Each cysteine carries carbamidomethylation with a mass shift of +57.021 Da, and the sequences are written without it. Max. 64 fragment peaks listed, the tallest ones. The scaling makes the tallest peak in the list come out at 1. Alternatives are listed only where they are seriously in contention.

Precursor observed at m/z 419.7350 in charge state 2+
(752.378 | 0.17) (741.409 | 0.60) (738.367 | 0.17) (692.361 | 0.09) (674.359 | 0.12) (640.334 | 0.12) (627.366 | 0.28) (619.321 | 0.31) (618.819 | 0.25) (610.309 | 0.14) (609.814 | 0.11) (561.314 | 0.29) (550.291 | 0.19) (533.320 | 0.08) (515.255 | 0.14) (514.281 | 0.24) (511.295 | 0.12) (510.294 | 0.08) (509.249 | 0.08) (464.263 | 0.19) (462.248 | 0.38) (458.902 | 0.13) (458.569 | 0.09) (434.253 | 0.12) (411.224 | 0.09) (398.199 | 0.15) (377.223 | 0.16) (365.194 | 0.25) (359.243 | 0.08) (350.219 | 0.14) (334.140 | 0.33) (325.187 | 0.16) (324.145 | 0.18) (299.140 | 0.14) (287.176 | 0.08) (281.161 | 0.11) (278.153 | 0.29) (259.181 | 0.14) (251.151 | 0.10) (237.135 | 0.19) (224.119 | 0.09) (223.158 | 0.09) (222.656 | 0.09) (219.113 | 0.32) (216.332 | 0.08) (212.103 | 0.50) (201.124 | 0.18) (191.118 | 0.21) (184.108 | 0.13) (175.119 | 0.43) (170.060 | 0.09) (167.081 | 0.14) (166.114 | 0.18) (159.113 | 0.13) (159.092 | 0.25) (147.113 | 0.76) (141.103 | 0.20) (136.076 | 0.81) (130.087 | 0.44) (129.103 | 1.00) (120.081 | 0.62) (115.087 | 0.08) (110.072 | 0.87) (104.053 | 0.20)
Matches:
1) NPLVHMK, probability 0.55
2) PNLVHMK, probability 0.15
Observed mass: 837.455 Da
What each peak is (best match): imm. M = 104.05 | imm. H = 110.07 | y1-18 = 129.10 | y1-17 = 130.09 | y1 = 147.11 | a2 = 184.11 | b2 = 212.10 | y2 = 278.15 | b5^2 = 281.16 | b3 = 325.19 | internal LVH = 350.22 | precursor-17^2 = 411.22 | y4 = 514.28 | a5 = 533.32 | b5 = 561.31 | y5 = 627.37 | b6 = 692.36

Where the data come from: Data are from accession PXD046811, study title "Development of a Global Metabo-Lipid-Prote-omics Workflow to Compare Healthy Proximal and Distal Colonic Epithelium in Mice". The biological material was derived from Mus musculus. Sample details: genotype: wild type; health: healthy. Protease used: trypsin. Run on Q Exactive HF-X, fragmented with HCD.